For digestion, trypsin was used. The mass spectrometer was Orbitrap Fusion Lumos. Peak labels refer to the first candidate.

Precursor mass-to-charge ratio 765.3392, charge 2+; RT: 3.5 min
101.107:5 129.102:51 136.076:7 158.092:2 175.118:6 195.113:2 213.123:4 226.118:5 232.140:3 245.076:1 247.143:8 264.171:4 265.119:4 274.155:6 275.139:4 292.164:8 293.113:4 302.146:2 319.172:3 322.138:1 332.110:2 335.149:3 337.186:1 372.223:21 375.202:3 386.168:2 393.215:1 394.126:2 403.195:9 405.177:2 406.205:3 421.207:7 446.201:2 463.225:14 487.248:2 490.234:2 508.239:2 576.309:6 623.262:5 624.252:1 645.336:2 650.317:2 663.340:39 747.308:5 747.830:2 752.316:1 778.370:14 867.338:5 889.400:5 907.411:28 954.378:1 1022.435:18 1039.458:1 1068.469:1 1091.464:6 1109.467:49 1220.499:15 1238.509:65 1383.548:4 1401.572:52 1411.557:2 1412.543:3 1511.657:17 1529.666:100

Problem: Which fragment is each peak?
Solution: 175.118 -> y1; 232.140 -> y2; 319.172 -> y3; 406.205 -> y4; 463.225 -> y5; 576.309 -> y6; 663.340 -> y7; 778.370 -> y8; 907.411 -> y9; 1022.435 -> y10; 1109.467 -> y11; 1238.509 -> y12; 1401.572 -> y13; 292.164 -> b2; 421.207 -> b3; 508.239 -> b4; 623.262 -> b5; 752.316 -> b6; 867.338 -> b7; 158.092 -> y1-NH3; 302.146 -> y3-NH3; 446.201 -> y5-NH3; 645.336 -> y7-H2O; 889.400 -> y9-H2O; 1091.464 -> y11-H2O; 1220.499 -> y12-H2O; 274.155 -> b2-H2O; 275.139 -> b2-NH3; 403.195 -> b3-H2O; 490.234 -> b4-H2O; 101.107 -> a1; 264.171 -> a2; 393.215 -> a3; 1529.666 -> p; 245.076 -> int. DE; 265.119 -> int. YE-CO; 293.113 -> int. YE; 332.110 -> int. ESD; 136.076 -> Y immonium

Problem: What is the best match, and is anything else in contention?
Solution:
1) KYESDEDSLGSSGR | almost certain

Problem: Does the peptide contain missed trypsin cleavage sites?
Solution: 1 skipped, after K1.

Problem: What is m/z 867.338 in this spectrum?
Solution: The ion observed at m/z 867.338 is b7. It represents the first 7 residues (KYESDED), charge 1+.